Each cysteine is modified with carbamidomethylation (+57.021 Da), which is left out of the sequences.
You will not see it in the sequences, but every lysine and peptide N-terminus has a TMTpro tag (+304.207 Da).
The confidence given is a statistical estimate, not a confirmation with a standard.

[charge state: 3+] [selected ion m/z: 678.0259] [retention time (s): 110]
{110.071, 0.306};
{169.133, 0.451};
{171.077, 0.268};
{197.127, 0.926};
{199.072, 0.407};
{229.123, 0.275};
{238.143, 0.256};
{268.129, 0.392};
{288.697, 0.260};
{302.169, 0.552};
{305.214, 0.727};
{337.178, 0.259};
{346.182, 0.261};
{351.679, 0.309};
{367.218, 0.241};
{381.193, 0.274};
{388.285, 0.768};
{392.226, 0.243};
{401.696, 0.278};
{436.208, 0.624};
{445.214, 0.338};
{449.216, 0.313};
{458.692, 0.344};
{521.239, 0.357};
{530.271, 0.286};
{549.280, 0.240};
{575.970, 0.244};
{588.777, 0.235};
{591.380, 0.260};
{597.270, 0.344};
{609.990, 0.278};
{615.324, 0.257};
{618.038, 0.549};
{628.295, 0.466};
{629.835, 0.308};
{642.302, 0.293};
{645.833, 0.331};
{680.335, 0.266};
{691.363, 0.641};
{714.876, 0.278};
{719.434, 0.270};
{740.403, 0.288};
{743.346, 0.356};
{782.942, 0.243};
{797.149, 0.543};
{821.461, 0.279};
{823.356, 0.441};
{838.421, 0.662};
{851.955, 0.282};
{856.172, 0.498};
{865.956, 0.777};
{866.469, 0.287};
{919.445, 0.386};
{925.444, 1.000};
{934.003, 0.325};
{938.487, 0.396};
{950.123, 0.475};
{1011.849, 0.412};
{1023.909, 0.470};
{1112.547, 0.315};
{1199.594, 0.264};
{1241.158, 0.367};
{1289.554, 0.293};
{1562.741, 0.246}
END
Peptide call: ESSTESSQSAKPVS
Certainty: speculative
Runners-up: none found
Annotated peaks: 925.444 b6, 865.956 b11++, 305.214 cleaved tag, 838.421 b5, 691.363 b4-H2O, 302.169 y3

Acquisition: The sample was sourced from Homo sapiens. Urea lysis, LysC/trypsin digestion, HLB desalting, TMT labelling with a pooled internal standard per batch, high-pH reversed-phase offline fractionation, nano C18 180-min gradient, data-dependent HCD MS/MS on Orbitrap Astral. Experimental condition: run type: fraction series; material: spinal cord tissue; extract: high-pH reversed-phase peptide fraction; fraction: 54. The digesting enzyme was trypsin. The measurements used Orbitrap Astral as the mass spectrometer and HCD for fragmentation.